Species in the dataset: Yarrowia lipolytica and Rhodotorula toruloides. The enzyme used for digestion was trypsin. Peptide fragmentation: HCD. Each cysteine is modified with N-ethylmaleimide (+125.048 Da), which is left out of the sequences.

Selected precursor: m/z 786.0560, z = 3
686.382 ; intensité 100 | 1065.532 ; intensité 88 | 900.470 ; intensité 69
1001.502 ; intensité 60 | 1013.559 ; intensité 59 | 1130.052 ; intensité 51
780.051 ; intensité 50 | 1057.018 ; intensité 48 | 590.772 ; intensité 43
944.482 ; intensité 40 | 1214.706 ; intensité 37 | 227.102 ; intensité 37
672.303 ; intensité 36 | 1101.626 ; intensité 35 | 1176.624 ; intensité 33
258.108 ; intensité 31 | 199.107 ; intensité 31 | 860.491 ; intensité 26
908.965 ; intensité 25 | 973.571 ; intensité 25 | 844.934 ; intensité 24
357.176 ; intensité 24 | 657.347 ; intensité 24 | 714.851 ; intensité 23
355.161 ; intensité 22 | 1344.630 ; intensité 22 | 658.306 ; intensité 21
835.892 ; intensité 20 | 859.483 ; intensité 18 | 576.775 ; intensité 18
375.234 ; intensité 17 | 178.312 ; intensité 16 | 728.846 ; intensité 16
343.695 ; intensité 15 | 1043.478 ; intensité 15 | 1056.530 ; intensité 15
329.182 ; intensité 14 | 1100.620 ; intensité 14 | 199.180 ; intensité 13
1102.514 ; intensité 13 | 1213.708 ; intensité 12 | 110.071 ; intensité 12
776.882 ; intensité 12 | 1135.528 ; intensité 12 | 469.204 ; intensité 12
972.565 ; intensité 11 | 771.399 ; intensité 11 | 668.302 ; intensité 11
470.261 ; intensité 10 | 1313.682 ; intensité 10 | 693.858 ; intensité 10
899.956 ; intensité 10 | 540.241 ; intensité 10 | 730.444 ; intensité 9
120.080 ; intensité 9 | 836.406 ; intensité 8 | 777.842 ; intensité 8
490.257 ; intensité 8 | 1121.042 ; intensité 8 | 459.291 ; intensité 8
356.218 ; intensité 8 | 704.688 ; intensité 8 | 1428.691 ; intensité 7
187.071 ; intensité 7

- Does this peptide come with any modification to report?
  Modifications to report: none.

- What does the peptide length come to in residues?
  Residues: 20.

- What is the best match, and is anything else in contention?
  PEQNAQFLDHYLDVPVDLSR
Estimated confidence: very strong, 99%

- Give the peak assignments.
  imm. H = 110.071, imm. F = 120.080, a2 = 199.107, b2 = 227.102, internal EQ = 258.108, y6++ = 343.695, b3 = 355.161, y3 = 375.234, b4 = 469.204, y4 = 490.257, b5 = 540.241, b10++ = 590.772, y11++ = 657.347, b6 = 668.302, b11++ = 672.303, y6 = 686.382, y12++ = 714.851, b12++ = 728.846, y13++ = 771.399, b13-NH3++ = 777.842, precursor-H2O+++ = 780.051, b14++ = 835.892, y14++ = 844.934, y15-H2O++ = 899.956, y8 = 900.470, y15++ = 908.965, y16++ = 944.482, y17++ = 1001.502, y9 = 1013.559, b9 = 1043.478, y18-H2O++ = 1056.530, y18-NH3++ = 1057.018, y18++ = 1065.532, y19-H2O++ = 1121.042, y19++ = 1130.052, y10 = 1176.624, y11 = 1313.682

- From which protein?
  Lon protease homolog, mitochondrial (PIM1, A0A511K8W9, Rhodotorula toruloides), residues 783 to 802 (not unique: other genes encoding it, 1).

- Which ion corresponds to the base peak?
  The signal at m/z 686.382 is annotated y6: the last 6 residues (PVDLSR), charge 1+.